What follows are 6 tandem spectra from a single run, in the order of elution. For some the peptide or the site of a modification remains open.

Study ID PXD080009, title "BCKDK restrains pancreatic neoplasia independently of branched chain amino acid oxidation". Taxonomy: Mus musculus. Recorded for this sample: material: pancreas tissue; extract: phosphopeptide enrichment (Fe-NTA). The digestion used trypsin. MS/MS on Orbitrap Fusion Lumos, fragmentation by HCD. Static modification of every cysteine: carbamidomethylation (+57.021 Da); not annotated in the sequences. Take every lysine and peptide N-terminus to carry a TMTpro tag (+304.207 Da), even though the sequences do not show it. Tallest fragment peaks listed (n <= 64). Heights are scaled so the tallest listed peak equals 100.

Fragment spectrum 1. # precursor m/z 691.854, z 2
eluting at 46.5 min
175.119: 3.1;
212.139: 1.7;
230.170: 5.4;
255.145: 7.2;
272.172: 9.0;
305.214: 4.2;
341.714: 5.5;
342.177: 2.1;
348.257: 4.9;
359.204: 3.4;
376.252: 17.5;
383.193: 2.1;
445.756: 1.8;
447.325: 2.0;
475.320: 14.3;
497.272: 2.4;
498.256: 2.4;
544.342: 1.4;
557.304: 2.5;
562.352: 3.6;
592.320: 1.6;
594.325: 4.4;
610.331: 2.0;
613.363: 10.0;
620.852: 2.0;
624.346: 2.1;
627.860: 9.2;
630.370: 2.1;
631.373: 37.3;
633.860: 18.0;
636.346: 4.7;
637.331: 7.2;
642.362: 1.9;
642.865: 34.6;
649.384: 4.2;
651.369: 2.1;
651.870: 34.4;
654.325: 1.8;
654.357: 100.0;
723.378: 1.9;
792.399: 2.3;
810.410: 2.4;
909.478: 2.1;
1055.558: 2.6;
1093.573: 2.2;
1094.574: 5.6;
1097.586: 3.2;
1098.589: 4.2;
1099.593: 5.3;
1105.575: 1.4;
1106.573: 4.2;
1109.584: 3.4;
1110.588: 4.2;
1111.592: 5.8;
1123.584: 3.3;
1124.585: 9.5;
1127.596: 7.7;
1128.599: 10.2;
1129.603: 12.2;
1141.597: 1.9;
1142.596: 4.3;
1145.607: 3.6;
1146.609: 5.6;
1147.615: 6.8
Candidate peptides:
1. AVSS(ph)PPTSPR (prob. 0.99)
Modifications: phosphorylation on S4
Formula: C50[13C]7H97N14[15N]2O21P
Protein's organism: Mus musculus
Fragment annotation:
175.119  y1
255.145  y2-17
272.172  y2
305.214  whole tag
342.177  y3-17
348.257  a1
359.204  y3
376.252  b1
383.193  internal PPTS
447.325  a2
475.320  b2
544.342  b3-18
557.304  y5
562.352  b3
631.373  b4-98
636.346  y6-18
637.331  y6-17
642.865  prec-98^2+
654.357  y6
723.378  y7-98
810.410  y8-98
909.478  y9-98

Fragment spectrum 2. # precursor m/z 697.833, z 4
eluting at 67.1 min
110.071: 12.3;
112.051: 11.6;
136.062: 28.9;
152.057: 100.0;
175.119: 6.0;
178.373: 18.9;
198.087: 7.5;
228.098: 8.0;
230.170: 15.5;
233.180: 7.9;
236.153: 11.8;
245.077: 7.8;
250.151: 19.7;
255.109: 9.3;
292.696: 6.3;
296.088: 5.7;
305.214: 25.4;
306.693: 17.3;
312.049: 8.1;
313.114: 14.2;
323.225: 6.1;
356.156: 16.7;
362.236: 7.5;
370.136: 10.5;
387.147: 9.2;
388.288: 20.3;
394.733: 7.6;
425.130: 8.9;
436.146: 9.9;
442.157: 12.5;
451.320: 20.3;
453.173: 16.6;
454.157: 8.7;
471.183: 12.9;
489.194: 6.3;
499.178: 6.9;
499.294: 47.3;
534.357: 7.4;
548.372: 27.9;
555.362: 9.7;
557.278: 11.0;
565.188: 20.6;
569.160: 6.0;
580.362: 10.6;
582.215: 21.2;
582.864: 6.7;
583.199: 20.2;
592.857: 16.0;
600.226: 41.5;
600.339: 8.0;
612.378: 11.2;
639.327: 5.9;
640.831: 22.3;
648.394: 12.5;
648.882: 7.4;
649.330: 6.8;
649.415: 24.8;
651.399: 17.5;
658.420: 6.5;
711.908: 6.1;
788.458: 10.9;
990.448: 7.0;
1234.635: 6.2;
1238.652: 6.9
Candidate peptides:
1. GHLVDDGDIS(ph)DPEEHHAEK (prob. 0.99)
Modifications: phosphorylation on S10
Formula: C103[13C]14H181N28[15N]4O44P
Protein's organism: Mus musculus
Fragment annotation:
110.071  immonium H
250.151  b2^2+
305.214  whole tag
306.693  b3^2+
362.236  b1
394.733  y4^2+
451.320  y1
499.294  b2
557.278  b8^2+
580.362  y2
612.378  b3
640.831  y8^2+
651.399  y3
788.458  y4
990.448  y15-98^2+

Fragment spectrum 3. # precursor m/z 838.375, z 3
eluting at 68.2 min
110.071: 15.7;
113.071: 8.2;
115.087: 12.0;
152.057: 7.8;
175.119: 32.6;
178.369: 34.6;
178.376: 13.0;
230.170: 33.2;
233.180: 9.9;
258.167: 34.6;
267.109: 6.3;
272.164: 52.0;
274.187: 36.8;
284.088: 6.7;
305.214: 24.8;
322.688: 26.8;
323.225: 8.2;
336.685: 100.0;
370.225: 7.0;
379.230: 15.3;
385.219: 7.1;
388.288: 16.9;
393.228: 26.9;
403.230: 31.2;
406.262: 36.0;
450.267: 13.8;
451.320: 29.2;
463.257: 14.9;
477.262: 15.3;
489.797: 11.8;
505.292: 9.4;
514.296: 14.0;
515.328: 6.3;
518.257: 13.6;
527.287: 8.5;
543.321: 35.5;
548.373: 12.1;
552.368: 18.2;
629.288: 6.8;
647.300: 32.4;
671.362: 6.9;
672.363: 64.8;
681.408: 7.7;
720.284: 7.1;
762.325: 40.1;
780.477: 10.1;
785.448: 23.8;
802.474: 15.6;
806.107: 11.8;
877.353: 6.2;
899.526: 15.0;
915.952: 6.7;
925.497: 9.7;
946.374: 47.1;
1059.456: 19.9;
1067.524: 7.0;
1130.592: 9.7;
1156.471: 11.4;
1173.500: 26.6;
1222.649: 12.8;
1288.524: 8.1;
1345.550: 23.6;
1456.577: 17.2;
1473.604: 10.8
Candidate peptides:
1. THELRQ(deam)GDNIS(ph)DDEDEVR (prob. 0.60)
2. THELRQGDNIS(ph)DDEDEVR selected as M+1 (prob. 0.30)
Fragment annotation (top candidate):
110.071  immonium H
175.119  y1
267.109  internal HE
272.164  b2^2+
274.187  y2
305.214  whole tag
336.685  b3^2+
385.219  y3-18
393.228  b4^2+
403.230  y3
406.262  b1
515.328  a2
518.257  y4
527.287  b6-17^2+
543.321  b2
629.288  y5-18
647.300  y5
672.363  b3
762.325  y6
785.448  b4
877.353  y7
946.374  y8-98
1059.456  y9-98
1173.500  y10-98
1288.524  y11-98
1345.550  y12-98

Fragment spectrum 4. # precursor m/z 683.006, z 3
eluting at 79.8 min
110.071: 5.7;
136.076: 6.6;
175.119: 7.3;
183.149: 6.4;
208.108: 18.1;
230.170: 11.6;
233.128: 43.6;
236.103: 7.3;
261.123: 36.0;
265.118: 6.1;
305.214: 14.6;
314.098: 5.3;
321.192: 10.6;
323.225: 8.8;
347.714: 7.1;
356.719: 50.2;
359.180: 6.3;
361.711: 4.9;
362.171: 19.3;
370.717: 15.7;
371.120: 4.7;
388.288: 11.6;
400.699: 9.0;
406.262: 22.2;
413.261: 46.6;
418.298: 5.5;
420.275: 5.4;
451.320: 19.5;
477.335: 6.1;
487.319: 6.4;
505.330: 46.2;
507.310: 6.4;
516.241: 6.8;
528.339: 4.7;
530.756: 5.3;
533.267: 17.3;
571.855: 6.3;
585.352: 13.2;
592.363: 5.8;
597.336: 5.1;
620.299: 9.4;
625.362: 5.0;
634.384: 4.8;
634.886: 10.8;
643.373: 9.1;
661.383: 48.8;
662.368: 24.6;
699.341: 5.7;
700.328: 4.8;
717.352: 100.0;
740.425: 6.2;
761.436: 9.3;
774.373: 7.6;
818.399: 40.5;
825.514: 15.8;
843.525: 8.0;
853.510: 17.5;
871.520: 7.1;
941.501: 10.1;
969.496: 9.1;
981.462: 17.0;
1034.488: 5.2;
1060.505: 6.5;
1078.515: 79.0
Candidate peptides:
1. TVSS(ph)PIPYTPSPSSSR (prob. 0.98)
Modifications: phosphorylation on S4
Formula: C80[13C]7H141N20[15N]2O32P
Protein's organism: Mus musculus
Fragment annotation:
136.076  immonium Y
175.119  y1
233.128  internal PY-28
261.123  internal PY
265.118  internal YT
305.214  whole tag
359.180  y7^2+
362.171  internal PYT
400.699  y8-18^2+
406.262  b1
477.335  a2
487.319  b2-18
505.330  b2
516.241  y5-17
530.756  y10-18^2+
533.267  y5
592.363  b3
620.299  y6
661.383  b4-98
699.341  y7-18
700.328  y7-17
717.352  y7
818.399  y8
871.520  b6-98
941.501  a6
969.496  b6
981.462  y9
1060.505  y10-18
1078.515  y10

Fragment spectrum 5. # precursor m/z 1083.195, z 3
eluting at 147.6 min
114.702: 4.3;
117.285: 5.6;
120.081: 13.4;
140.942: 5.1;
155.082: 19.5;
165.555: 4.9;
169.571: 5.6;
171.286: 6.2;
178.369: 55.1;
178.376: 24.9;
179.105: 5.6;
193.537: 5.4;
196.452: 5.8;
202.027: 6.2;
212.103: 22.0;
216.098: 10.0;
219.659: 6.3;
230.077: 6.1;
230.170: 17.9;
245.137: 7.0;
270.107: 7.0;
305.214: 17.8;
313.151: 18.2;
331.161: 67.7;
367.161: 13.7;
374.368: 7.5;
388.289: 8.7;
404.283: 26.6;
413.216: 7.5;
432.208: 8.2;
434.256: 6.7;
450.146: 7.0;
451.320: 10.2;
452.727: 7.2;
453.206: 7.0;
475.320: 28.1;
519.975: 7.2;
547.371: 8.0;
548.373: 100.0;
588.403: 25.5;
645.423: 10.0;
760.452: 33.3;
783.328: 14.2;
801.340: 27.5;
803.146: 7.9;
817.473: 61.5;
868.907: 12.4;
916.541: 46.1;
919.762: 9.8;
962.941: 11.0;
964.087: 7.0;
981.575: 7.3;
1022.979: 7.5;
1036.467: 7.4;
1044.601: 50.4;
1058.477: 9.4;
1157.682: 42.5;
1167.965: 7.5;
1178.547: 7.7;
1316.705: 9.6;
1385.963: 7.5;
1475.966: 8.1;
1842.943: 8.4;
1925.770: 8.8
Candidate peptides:
1. VALGDGVQLPPGDYSTT(ph)PGGTLFSTTPGGT (prob. 0.40)
2. VALGDGVQLPPGDYS(ph)TTPGGTLFSTTPGGT (prob. 0.15)
3. VALGDGVQLPPGDYSTTPGGTLFS(ph)TTPGGT (prob. 0.10)
4. VALGDGVQLPPGDYST(ph)TPGGTLFSTTPGGT (prob. 0.05)
Fragment annotation (top candidate):
120.081  immonium F
155.082  internal PG
212.103  internal PGG
216.098  y3-18
230.077  internal GDG
270.107  internal PGD
305.214  whole tag
313.151  y4-18
331.161  y4
367.161  internal PPGD
404.283  b1
432.208  y5
475.320  b2
588.403  b3
645.423  b4
760.452  b5
817.473  b6
916.541  b7
1044.601  b8
1157.682  b9

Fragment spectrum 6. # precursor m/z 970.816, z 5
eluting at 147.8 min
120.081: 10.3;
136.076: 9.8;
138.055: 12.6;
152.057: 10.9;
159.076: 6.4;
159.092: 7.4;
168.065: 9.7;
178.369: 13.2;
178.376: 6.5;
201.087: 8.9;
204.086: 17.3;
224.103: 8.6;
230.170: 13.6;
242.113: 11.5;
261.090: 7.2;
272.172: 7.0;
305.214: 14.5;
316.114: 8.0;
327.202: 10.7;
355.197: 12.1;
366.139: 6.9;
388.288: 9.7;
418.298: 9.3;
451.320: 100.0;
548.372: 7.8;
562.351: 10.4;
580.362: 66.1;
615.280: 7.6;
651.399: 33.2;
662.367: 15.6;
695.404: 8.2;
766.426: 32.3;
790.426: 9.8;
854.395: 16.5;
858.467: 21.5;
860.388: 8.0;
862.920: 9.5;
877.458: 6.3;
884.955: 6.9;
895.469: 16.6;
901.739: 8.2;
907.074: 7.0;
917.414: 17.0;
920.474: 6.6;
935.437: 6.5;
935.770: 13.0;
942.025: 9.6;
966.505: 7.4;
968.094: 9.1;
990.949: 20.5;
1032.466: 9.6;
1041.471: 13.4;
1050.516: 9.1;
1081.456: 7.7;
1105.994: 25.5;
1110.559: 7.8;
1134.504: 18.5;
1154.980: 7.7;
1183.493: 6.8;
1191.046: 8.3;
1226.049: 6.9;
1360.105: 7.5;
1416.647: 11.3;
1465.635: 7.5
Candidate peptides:
1. LEDQMQEDREEGS(ph)FTEGLS(ph)EAS(ph)LPSGLMEGSAEDAEK (prob. 0.55)
2. LEDQMQEDREEGS(ph)FTEGLSEAS(ph)LPS(ph)GLMEGSAEDAEK (prob. 0.25)
3. LEDQMQEDREEGS(ph)FTEGLS(ph)EASLPS(ph)GLMEGSAEDAEK (prob. 0.10)
Protein's organism: Mus musculus
Fragment annotation (top candidate):
120.081  immonium F
159.076  internal SA
201.087  internal EA
224.103  internal PSG-18
242.113  internal PSG
261.090  internal ME
305.214  whole tag
316.114  internal EEG
355.197  internal LPSG
418.298  b1
451.320  y1
562.351  y2-18
580.362  y2
615.280  internal PSGLME
651.399  y3
662.367  b3
766.426  y4
790.426  b4
854.395  b11^2+
862.920  y14^2+
877.458  y5-18
895.469  y5
917.414  b13-98^2+
966.505  y6
990.949  b14-98^2+
1041.471  b15-98^2+
1081.456  b15-18^2+
1105.994  b16-98^2+
1110.559  y8
1134.504  b17-98^2+
1154.980  b16^2+
1183.493  b17^2+
1191.046  b18-98^2+